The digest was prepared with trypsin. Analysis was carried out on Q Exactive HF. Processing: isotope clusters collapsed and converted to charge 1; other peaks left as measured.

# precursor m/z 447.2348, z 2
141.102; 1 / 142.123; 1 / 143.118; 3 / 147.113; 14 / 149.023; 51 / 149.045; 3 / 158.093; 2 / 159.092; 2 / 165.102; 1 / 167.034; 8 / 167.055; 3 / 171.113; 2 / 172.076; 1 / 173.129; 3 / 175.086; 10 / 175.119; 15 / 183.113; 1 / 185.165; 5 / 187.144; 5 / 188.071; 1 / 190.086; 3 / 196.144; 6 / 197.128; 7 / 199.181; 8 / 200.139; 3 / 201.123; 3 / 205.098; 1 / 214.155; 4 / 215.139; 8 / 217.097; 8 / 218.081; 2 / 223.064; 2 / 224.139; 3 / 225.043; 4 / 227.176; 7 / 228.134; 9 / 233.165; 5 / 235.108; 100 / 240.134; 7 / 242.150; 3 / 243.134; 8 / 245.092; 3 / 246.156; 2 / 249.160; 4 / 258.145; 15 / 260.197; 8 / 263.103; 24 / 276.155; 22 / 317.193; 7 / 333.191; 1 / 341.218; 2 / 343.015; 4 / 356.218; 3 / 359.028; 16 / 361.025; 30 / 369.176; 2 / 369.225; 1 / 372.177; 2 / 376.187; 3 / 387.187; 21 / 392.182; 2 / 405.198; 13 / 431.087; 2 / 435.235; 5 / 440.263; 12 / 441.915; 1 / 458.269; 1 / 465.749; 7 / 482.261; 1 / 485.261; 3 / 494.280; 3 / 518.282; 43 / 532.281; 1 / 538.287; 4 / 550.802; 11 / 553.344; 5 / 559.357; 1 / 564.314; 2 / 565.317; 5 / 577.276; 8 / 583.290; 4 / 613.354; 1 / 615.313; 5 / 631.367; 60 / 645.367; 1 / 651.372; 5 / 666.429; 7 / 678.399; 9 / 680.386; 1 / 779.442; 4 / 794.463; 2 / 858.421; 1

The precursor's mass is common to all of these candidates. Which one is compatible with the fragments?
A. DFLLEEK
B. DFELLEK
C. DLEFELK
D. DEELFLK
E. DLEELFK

DFLLEEK, listed as A. Counting the matched b and y ions gives 7 for A, 4 for B, 2 for C, 2 for D and 1 for E.

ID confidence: near certain
Fragment annotation: {"147.11": "y1", "276.16": "y2", "405.20": "y3", "518.28": "y4", "631.37": "y5", "263.10": "b2", "376.19": "b3", "258.15": "y2-H2O", "387.19": "y3-H2O", "613.35": "y5-H2O", "245.09": "b2-H2O", "235.11": "a2", "199.18": "int(LL-CO)", "215.14": "int(LE-CO)", "227.18": "int(LL)", "243.13": "int(LE)", "356.22": "int(LLE)", "372.18": "int(LEE)", "485.26": "int(LLEE)"}